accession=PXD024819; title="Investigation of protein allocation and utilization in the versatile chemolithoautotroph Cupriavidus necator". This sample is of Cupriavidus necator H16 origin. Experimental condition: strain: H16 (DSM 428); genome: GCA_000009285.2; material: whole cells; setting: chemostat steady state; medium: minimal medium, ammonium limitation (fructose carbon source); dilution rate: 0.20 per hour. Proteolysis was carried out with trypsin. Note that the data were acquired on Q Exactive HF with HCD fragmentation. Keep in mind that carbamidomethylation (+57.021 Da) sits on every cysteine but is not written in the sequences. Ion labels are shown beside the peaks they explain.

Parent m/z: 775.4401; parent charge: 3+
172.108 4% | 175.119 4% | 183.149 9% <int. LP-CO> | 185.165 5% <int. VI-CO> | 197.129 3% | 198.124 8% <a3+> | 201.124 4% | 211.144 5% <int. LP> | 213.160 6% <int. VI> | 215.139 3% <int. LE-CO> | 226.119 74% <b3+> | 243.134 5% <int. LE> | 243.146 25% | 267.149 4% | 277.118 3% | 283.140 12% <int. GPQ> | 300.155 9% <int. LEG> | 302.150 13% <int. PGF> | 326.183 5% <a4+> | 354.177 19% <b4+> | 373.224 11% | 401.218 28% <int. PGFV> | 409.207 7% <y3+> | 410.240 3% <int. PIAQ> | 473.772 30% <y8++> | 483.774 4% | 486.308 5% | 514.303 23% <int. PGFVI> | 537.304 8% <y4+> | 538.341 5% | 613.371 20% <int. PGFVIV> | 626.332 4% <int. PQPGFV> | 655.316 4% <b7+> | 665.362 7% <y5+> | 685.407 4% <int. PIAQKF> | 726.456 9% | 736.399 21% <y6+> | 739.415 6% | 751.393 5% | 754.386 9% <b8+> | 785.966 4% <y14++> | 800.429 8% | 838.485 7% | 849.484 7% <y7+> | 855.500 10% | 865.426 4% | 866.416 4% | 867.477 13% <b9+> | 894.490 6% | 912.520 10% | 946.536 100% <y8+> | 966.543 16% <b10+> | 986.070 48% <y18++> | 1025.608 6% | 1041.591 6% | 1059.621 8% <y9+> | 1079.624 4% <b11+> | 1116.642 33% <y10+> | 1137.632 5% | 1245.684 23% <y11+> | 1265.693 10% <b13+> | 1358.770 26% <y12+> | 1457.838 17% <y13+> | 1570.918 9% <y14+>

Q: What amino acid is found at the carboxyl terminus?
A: K, lysine.

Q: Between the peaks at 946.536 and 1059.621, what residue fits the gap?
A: A residue mass of 113.084, that of leucine or isoleucine (L/I), matches the observed gap of 113.085.

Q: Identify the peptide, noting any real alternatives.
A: AGPQPGFVIVLEGLPIAQKFDK (prob. 0.99)

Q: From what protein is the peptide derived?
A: Ribonuclease inhibitor (E6A55_16055, A0AAE6DI11), residues 153 to 174; it is shared, with other genes numbering 1.

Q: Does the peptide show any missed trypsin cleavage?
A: 1, C-terminal to K19.

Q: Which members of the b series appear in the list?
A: b3, b4, b7, b8, b9, b10, b11 and b13.